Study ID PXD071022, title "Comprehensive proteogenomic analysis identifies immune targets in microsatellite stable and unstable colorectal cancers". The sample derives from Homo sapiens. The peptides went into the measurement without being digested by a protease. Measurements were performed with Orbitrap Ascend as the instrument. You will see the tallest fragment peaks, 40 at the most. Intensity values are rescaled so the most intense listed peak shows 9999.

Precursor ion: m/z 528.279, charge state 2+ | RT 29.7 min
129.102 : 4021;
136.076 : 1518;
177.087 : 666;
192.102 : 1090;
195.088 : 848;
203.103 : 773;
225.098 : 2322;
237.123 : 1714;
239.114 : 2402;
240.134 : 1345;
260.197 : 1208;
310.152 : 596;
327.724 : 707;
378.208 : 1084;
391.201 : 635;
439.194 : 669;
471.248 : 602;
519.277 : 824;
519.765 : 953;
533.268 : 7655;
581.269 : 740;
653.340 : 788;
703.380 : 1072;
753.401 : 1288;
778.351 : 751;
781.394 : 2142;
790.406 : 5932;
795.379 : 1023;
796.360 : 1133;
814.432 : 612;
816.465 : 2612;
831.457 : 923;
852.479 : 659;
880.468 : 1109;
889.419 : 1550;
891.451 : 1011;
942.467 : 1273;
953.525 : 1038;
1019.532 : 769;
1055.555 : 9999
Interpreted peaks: {"y2 +KI": 260.197, "y7": 831.457, "b2 +SH": 225.098, "b5 +QDL": 581.269, "b7 +SQ": 796.360, "y7-NH3": 814.432, "b7-H2O": 778.351, "prec-H2O(2+)": 519.277, "prec-NH3(2+)": 519.765, "prec": 1055.555}
Peptide call: SHQDLSQKI
Confidence: very likely, 90%
Other possibilities: none
Molecular formula: C44H74N14O16